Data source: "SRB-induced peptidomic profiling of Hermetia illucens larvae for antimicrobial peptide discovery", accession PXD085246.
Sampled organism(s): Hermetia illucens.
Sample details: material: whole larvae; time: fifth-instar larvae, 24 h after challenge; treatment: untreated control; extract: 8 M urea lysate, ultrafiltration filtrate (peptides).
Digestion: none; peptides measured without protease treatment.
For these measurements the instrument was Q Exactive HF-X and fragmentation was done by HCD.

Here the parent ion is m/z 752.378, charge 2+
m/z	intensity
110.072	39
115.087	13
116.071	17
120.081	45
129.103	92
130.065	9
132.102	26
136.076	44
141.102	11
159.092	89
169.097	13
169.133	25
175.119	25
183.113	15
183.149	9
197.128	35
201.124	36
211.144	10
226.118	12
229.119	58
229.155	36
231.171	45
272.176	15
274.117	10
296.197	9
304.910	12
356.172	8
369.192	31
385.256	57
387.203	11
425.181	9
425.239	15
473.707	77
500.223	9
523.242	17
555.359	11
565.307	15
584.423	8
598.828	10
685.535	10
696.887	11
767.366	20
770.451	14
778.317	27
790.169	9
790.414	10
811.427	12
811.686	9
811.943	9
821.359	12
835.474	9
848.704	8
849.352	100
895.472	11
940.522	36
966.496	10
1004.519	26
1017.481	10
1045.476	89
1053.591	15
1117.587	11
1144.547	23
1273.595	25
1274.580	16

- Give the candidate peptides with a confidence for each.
  AFHGSYDAPVVEVL, 99%

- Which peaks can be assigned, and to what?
  132.102 -> y1, 231.171 -> y2, 356.172 -> b3, 500.223 -> b5, 778.317 -> b7, 849.352 -> b8, 425.181 -> b8++, 473.707 -> b9++, 1045.476 -> b10, 523.242 -> b10++, 1144.547 -> b11, 1273.595 -> b12, 821.359 -> a8, 1017.481 -> a10, 296.197 -> PVV internal, 425.239 -> PVVE internal, 110.072 -> immonium H, 120.081 -> immonium F, 136.076 -> immonium Y
Probably co-isolated: LSWISM[Oxidation]NTGIPIR, 2+, precursor 752.40. Ions: 175.119 -> y1, 201.124 -> b2, 385.256 -> y3, 387.203 -> b3, 555.359 -> y5, 770.451 -> y7, 1004.519 -> y9